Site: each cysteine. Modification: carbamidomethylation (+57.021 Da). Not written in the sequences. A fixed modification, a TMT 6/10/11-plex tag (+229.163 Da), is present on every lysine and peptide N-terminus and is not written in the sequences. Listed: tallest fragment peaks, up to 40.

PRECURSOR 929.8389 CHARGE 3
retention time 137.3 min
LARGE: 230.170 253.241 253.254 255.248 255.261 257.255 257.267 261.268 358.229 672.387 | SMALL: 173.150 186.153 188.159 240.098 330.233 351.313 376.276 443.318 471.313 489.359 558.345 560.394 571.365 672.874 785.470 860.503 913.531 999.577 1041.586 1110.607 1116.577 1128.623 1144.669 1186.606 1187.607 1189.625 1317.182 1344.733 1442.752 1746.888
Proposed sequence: QISNLQQSISDAEQRGENALK
How sure: 0.99
Modifications: only the fixed ones
Monoisotopic mass: 2786.4928 Da
Matched intensity: 39%
Bond coverage: 14 of 20
Protein: Keratin, type II cytoskeletal 1 (KRT1, P04264)
Residues: 418-438
Neutral mass: 2786.495 Da
Explained peaks: 376.276: y1 +K, 489.359: y2 +L, 560.394: y3 +A, 860.503: y6 +GEN, 1144.669: y8 +QR, 1344.733: y10 +AE, 672.874: y10^2+, 358.229: b1 +Q, 471.313: b2 +I, 558.345: b3 +S, 672.387: b4 +N, 785.470: b5 +L, 913.531: b6 +Q, 1041.586: b7 +Q, 1128.623: b8 +S, 999.577: y7-NH3, 1442.752: y11-NH3, 1110.607: b8-H2O, 330.233: a1, 443.318: a2, 230.170: whole tag

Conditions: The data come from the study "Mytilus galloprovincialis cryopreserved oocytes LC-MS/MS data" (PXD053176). Taxonomy: Mytilus galloprovincialis. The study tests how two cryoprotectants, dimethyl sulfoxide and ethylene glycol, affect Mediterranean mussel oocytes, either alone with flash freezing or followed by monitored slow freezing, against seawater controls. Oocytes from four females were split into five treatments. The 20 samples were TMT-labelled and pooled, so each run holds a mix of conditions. Recorded for this sample: material: oocytes; multiplexed conditions: seawater control, DMSO 1.5 M, ethylene glycol 1.5 M, each cryoprotectant with flash freezing or monitored slow freezing; fraction: 4. The protease here was trypsin. MS used: LTQ Orbitrap Elite.